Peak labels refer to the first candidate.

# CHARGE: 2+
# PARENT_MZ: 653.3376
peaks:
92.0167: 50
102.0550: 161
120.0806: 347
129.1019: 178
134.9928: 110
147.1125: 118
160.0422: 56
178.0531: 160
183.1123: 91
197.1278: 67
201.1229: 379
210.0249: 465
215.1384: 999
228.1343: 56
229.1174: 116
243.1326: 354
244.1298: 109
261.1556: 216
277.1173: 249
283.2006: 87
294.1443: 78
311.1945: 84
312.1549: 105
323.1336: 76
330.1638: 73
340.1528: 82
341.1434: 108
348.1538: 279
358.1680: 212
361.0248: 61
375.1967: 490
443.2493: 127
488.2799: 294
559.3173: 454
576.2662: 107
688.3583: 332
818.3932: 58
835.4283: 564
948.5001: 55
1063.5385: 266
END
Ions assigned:
ion	m/z
a2	215.1384
y7	835.4283
y3	375.1967
y5	559.3173
internal N[+0.9840]L-CO	201.1229
b2	243.1326
imm(F)	120.0806
y6	688.3583
y4	488.2799
internal FEA	348.1538
y9	1063.5385
internal FE	277.1173
y2	261.1556
y1-H2O	129.1019
imm(E)	102.0550
y1	147.1125
internal N[+0.9840]L	229.1174
y2-NH3	244.1298
b3-H2O	340.1528
a3	330.1638
b7	818.3932
internal LN	228.1343
y8	948.5001
Peptide matches:
* LEN[+0.9840]LFEALNNK 0.99
Modified residues: deamidation on N3; Precursor mass error: -0.4 ppm; Share of listed intensity explained: 75%; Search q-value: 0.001; Taxon: Homo sapiens; Measured neutral mass: 1304.661 Da; Residues the ladder does not order: L1-E2

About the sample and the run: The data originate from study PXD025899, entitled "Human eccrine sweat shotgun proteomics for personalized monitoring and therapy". Organism(s): Homo sapiens. Experimental condition: material: eccrine sweat; clinical group: healthy. Digestion enzyme: trypsin. Run on Q Exactive Plus. The software merged each recognised isotope cluster into one peak at charge 1.